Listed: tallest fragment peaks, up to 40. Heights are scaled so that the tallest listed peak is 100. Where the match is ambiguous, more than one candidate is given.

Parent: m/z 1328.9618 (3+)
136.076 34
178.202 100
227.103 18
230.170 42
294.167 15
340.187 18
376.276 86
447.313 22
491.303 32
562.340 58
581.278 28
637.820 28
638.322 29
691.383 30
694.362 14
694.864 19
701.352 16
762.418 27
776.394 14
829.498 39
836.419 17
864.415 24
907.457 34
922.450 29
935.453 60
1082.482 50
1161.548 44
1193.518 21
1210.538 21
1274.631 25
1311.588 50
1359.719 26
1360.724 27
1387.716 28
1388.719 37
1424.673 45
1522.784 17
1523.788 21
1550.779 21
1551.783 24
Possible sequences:
#1 RHPYFYAPELLYYAEQYNEILTQC[Carbamidomethyl]C[Carbamidomethyl]AEADK[TMT6plex] (confident, 99%)
Modified residues: carbamidomethylation on C24, carbamidomethylation on C25 and a TMT 6/10/11-plex tag on K30 | Chemical formula: C178[13C]4H263N42[15N]O54S2 | Calculated mass: 3983.8702 Da | Precursor mass error: -1.7 ppm | Share of listed intensity explained: 86% | Cleavages seen: 18 of 29 | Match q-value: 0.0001 | From protein: Albumin (Alb, P07724) | Position in protein: 169-198 | Organism: Mus musculus | Observed mass: 3983.864 Da
Ion assignments:
- y(1), 376.28
- y(2), 491.30
- y(3), 562.34
- y(4), 691.38
- y(5), 762.42
- y(6), 922.45
- y(7), 1082.48
- y(8), 1210.54
- y(9), 1311.59
- y(10), 1424.67
- b(2), 294.17
- b(5), 701.35
- b(6), 864.42
- b(7), 935.45
- b(9), 1161.55
- b(9)(2+), 581.28
- b(10), 1274.63
- b(10)(2+), 637.82
- b(11), 1387.72
- b(11)(2+), 694.36
- b(12), 1550.78
- y(8)-NH3, 1193.52
- a(6), 836.42
- a(7), 907.46
- a(11), 1359.72
- a(12), 1522.78
- internal-PE, 227.10
- internal-PEL, 340.19
- imm. Y, 136.08
- whole tag, 230.17
- b(10)(2+) M+1, 638.32
- b(11)(2+) M+1, 694.86
- a(11) M+1, 1360.72
- b(11) M+1, 1388.72
- a(12) M+1, 1523.79
- b(12) M+1, 1551.78

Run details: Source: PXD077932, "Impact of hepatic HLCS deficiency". This one is from Mus musculus. Recorded for this sample: run type: fraction series; material: liver; genotype: Hlcs floxed; time: 24 h fasted; tmt mix: eGFP-injected control and iCre-injected Hlcs liver knockout; fraction: 2. Protein digestion was performed with trypsin. Fragmentation: HCD; instrument: Orbitrap Fusion Lumos.